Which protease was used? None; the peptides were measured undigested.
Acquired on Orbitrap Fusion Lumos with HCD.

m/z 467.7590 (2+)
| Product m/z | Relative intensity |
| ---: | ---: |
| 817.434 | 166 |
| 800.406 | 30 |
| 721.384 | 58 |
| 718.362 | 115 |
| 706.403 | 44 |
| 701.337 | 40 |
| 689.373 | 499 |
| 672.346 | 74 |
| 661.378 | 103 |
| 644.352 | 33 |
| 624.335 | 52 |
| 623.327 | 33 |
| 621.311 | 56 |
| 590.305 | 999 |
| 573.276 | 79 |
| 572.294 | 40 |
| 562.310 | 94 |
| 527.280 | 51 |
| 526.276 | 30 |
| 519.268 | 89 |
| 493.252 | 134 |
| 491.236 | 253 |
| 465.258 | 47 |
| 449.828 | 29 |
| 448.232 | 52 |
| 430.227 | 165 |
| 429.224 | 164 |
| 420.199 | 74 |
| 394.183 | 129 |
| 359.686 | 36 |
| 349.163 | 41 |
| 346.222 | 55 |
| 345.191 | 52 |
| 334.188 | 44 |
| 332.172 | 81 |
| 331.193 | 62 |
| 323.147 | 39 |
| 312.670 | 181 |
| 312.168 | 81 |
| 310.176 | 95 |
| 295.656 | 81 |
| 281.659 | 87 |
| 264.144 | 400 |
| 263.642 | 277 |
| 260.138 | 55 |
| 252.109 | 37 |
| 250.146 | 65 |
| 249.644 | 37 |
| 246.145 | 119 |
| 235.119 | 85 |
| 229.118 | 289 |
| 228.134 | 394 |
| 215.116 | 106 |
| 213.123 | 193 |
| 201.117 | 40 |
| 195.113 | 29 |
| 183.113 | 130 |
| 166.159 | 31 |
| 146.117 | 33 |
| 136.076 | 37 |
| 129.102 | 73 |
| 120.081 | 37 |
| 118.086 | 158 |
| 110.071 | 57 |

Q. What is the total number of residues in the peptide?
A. Residues: 9.

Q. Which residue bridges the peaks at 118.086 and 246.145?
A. That is a gap of 128.059, so it matches glutamine (Q) (residue mass 128.059).

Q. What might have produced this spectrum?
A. VPHNAAVQV (confidence 98%)

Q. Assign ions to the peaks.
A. [(110.071, "immonium H"), (118.086, "y1"), (228.134, "y2-H2O"), (229.118, "y2-NH3"), (235.119, "int. PH"), (246.145, "y2"), (252.109, "int. HN"), (260.138, "b5++"), (295.656, "b6++"), (323.147, "int. HNA"), (334.188, "b3"), (345.191, "b7++"), (349.163, "int. PHN"), (394.183, "int. HNAA"), (420.199, "int. PHNA"), (448.232, "b4"), (491.236, "int. PHNAA"), (519.268, "b5"), (562.310, "a6"), (572.294, "b6-H2O"), (573.276, "b6-NH3"), (590.305, "b6"), (661.378, "a7"), (672.346, "b7-NH3"), (689.373, "b7"), (800.406, "b8-NH3"), (817.434, "b8")]

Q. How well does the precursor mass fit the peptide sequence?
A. Compared with the calculated m/z (467.7589), the error amounts to +0.2 ppm.